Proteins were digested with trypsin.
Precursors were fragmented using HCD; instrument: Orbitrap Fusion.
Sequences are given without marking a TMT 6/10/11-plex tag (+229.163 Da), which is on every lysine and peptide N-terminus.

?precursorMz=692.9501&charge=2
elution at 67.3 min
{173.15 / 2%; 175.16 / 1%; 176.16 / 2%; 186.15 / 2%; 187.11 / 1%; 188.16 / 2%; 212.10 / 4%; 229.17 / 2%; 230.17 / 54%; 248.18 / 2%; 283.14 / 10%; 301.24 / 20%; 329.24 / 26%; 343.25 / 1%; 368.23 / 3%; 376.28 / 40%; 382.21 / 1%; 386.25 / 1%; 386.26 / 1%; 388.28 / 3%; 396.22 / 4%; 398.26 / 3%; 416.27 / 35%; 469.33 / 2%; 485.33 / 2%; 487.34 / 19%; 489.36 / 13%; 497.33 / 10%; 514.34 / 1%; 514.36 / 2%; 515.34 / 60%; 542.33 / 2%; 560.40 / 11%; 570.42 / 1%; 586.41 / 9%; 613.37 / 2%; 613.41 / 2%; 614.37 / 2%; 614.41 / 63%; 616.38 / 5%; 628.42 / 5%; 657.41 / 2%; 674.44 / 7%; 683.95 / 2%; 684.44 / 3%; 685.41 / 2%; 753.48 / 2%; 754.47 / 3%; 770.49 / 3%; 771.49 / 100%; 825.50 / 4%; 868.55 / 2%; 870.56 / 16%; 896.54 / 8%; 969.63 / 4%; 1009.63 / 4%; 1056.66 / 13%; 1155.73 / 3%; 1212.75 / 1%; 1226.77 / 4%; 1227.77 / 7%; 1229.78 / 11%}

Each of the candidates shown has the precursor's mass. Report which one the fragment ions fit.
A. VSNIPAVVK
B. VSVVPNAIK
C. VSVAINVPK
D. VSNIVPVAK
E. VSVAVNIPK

The answer is VSVVPNAIK, option B.

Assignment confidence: 99%
Peak identities: 187.11 int(SV); 212.10 int(PN); 230.17 tag ion; 283.14 int(PNA); 301.24 a1; 329.24 b1; 376.28 y1; 382.21 int(VPNA); 386.25 y5++; 388.28 a2; 396.22 int(PNAI); 398.26 b2-H2O; 416.27 b2; 487.34 a3; 489.36 y2; 497.33 b3-H2O; 515.34 b3; 560.40 y3; 586.41 a4; 614.41 b4; 657.41 y4-NH3; 674.44 y4; 683.95 prec-H2O++; 684.44 prec-NH3++; 754.47 y5-NH3; 771.49 y5; 825.50 b6; 868.55 a7; 870.56 y6; 896.54 b7; 969.63 y7; 1009.63 b8; 1056.66 y8